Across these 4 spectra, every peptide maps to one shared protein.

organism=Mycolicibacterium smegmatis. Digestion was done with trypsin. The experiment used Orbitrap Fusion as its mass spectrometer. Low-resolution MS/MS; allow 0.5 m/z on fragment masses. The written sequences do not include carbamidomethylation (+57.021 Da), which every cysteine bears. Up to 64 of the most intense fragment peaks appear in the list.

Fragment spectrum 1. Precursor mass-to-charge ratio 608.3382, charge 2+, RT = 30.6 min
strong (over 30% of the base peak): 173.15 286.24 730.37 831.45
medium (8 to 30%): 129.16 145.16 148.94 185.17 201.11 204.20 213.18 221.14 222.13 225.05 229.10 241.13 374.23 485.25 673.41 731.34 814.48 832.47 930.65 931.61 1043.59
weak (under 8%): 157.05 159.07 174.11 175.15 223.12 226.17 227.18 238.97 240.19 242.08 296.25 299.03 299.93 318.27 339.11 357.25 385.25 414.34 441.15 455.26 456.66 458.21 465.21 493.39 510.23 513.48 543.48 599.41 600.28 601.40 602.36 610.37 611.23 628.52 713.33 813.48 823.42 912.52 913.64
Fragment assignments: y_1-18 = 129.16 | a_2 = 145.16 | b_2 = 173.15 | y_2 = 204.20 | b_3 = 286.24 | y_4 = 374.23 | b_4 = 385.25 | y_5-17 = 485.25 | b_6 = 543.48 | y_7 = 673.41 | y_8-17 = 713.33 | y_8 = 730.37 | y_8 isotope = 731.34 | y_9-18 = 813.48 | y_9-17 or a_9 = 814.48 | y_9 = 831.45 | y_9 isotope = 832.47 | y_10-18 = 912.52 | y_10 = 930.65 | y_10 isotope = 931.61 | y_11 = 1043.59
Proposed sequence: TALVTGGNQGLGK
Match confidence: 0.99

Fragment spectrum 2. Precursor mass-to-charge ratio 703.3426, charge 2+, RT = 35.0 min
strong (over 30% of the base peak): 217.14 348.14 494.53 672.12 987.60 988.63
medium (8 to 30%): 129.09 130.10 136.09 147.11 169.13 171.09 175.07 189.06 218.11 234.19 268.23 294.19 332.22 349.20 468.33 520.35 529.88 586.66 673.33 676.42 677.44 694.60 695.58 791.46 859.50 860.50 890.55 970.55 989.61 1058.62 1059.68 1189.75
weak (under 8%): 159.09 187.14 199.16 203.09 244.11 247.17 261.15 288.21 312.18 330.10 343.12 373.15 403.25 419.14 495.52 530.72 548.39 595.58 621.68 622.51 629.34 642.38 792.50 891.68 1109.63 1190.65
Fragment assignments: y_1-18 = 129.09 | y_1 = 147.11 | a_2 = 189.06 | b_2-18 = 199.16 | b_2 = 217.14 | y_2 = 294.19 | b_3-18 = 330.10 | b_3 = 348.14 | b_4 = 419.14 | y_8(2+) = 494.53 | y_4 = 520.35 | y_9(2+) = 529.88 | y_10(2+) = 595.58 | y_5 = 676.42 | parent-18(2+) = 694.60 | y_6 = 791.46 | y_6 isotope = 792.50 | y_7 = 890.55 | y_7 isotope = 891.68 | y_8-17 = 970.55 | y_8 = 987.60 | y_8 isotope = 988.63 | y_9 = 1058.62 | y_9 isotope = 1059.68 | y_10 = 1189.75 | y_10 isotope = 1190.65
Proposed sequence: TDMAPVDRPEFK
Match confidence: 0.99

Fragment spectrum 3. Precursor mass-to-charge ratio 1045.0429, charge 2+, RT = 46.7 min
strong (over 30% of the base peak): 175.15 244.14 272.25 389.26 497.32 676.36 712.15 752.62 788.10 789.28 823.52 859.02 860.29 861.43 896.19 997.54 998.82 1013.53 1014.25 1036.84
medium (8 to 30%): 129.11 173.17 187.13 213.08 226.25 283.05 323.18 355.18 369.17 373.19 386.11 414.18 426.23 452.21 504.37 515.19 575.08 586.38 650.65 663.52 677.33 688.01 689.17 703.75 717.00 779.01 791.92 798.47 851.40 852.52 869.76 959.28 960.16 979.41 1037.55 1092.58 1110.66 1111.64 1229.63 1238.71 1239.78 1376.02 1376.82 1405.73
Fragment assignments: b_2 = 173.17 | y_1 = 175.15 | b_3-18 = 226.25 | b_3 = 244.14 | b_4-18 = 355.18 | b_4 = 373.19 | y_3 = 389.26 | b_5-18 = 426.23 | b_6-18 = 497.32 | y_4 = 504.37 | b_6 = 515.19 | b_7 = 586.38 | y_6 = 676.36 | y_6 isotope = 677.33 | y_13(2+) = 717.00 | y_14(2+) = 752.62 | y_15(2+) = 788.10 | y_16(2+) = 823.52 | b_10 = 851.40 | y_17(2+) = 859.02 | y_8 = 860.29 | y_8 isotope = 861.43 | y_19(2+) = 959.28 | b_11 = 979.41 | y_9 = 997.54 | b_12 = 1092.58 | y_10 = 1110.66 | y_10 isotope = 1111.64 | b_13 = 1229.63 | y_11 = 1238.71
Proposed sequence: TAAEAAAAGHQLHAITADITR
Match confidence: 0.99

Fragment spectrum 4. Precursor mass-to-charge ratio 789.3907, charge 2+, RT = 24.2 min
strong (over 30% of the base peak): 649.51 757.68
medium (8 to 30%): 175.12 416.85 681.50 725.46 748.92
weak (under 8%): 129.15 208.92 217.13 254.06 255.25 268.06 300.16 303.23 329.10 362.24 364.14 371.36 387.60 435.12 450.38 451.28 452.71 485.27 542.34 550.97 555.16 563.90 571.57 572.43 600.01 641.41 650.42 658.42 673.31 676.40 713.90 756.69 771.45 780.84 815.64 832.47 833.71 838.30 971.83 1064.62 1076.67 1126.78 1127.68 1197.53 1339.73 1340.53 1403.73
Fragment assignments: y_1 = 175.12 | b_2 = 217.13 | y_2 = 303.23 | b_3 = 364.14 | y_6(2+) = 416.85 | y_3 = 450.38 | y_3 isotope = 451.28 | y_5-18 = 658.42 | y_5 = 676.40 | y_11(2+) = 681.50 | y_6 = 832.47
Proposed sequence: TDM(ox)APVDRPEFKR
Match confidence: 0.99

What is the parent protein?
Sorbitol utilization protein SOU2 (MSMEG_3604, A0QYB9).

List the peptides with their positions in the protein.
TALVTGGNQGLGK (13-25), TAAEAAAAGHQLHAITADITR (51-71), TDMAPVDRPEFK (197-208), TDMAPVDRPEFKR (197-209).

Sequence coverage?
47/255 residues (18%).